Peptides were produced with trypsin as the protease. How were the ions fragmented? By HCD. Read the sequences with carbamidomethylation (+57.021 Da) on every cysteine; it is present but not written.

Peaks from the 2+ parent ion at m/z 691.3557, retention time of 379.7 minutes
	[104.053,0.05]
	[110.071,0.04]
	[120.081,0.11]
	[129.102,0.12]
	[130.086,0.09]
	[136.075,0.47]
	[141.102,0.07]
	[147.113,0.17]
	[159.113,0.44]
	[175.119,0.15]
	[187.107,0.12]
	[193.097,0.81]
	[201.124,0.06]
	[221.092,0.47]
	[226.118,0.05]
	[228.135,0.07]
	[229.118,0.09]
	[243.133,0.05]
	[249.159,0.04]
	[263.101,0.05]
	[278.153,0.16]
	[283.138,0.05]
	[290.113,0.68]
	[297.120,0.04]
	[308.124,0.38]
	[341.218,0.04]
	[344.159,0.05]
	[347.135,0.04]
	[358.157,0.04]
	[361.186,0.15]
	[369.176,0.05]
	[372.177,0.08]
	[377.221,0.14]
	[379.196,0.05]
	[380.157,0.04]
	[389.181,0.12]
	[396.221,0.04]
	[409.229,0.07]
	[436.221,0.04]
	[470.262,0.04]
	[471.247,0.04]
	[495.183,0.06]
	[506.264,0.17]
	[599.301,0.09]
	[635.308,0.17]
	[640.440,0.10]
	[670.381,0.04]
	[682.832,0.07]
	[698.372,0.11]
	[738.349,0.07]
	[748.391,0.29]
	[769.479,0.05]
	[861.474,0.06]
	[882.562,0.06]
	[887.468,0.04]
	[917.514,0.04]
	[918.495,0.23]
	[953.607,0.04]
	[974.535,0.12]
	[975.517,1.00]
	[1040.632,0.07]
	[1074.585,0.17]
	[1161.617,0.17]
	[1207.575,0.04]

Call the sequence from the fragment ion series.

With a charge of 2+, the precursor at m/z 691.3557 amounts to 1380.697 Da as a neutral molecule.

y series read C-terminus first; origin at water plus a proton (19.018):
y1 147.113: +128.095 = K
y2 278.153: +131.040 = M
y3 377.221: +99.068 = V
y4 506.264: +129.043 = E
y5 635.308: +129.044 = maybe E
y6 748.391: +113.083 = L/I
y7 861.474: +113.083 = L/I
y8 918.495: +57.021 = G
y9 975.517: +57.022 = G
y10 1074.585: +99.068 = V
y11 1161.617: +87.032 = S
What remains between the final y ion and the whole peptide (MH+)? 220.09 = a mass that would fit G + Y

From the N-terminus, the b series, with one proton (1.007) as its origin:
b2 221.092: +220.085 = a mass that would fit G + Y
b3 308.124: +87.032 = S

These steps get as far as (220.085 Da)SVGGLL(129.044 Da)EVMK, leaving the gaps open. Any L could be I.

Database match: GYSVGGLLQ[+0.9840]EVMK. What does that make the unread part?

GY accounts for the 220.085 gap (calc. 220.085).
Q[+0.9840] accounts for the 129.044 gap (calc. 129.043).
The whole peptide comes to 1380.696 Da, against 1380.697 measured.

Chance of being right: 99%
Fragment assignments: 147.113: y1, 278.153: y2, 377.221: y3, 506.264: y4, 635.308: y5, 748.391: y6, 861.474: y7, 918.495: y8, 975.517: y9, 1074.585: y10, 1161.617: y11, 221.092: b2, 308.124: b3, 129.102: y1-H2O, 130.086: y1-NH3, 290.113: b3-H2O, 389.181: b4-H2O, 193.097: a2, 159.113: internal-SV-CO, 187.107: internal-SV, 201.124: internal-EV-CO, 228.135: internal-GGL, 229.118: internal-EV, 243.133: internal-LQ[+0.9840], 341.218: internal-GGLL, 372.177: internal-LQ[+0.9840]E, 471.247: internal-LQ[+0.9840]EV, 104.053: imm(M), 136.075: imm(Y)